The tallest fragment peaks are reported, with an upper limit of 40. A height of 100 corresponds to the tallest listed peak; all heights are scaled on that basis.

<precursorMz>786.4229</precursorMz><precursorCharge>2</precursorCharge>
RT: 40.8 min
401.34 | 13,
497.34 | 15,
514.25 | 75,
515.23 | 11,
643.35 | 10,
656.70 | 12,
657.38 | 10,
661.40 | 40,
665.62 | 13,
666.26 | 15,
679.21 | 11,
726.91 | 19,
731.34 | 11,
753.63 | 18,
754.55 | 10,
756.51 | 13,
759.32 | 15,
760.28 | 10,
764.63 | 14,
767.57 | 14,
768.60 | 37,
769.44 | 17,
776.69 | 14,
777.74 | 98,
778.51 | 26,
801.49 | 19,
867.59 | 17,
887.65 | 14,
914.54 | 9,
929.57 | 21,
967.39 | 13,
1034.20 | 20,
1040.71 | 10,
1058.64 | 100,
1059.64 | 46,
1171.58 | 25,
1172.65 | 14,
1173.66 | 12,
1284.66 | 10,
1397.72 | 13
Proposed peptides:
- RLEDEAVATGEIIR (confidence 99%)
Elemental formula: C66H114N20O24
Calculated monoisotopic mass: 1570.8315 Da
Explained intensity: 55%
Cleavages seen: 7 of 13
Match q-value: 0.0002
Neutral mass: 1570.831 Da
Residues the ladder does not order: R1-E3, A6-V7, A8-E11
Ion assignments: y3 401.34; b4-NH3 497.34; b4 514.25; b4 iso1 515.23; b5 643.35; y7 759.32; y7 iso1 760.28; precursor-H2O++ 777.74; y9 929.57; y10 1058.64; y10 iso1 1059.64; b11 1171.58; b11 iso1 1172.65; y11 1173.66; b12 1284.66; b13 1397.72

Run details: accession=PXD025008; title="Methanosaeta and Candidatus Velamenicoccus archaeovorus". Recorded for this sample: run type: fraction series; organism: Methanosaeta and Candidatus Velamenicoccus archaeovorus (enrichment culture); material: cells; medium: methanogenic medium with limonene as carbon source; extract: 10 000 S pellet (10kS cells); fraction: gel slice 04. Peptides were produced with trypsin as the protease. Fragmentation was carried out by CID, with LTQ Orbitrap Velos as the instrument. Expect fragment mass errors of up to 0.5 m/z.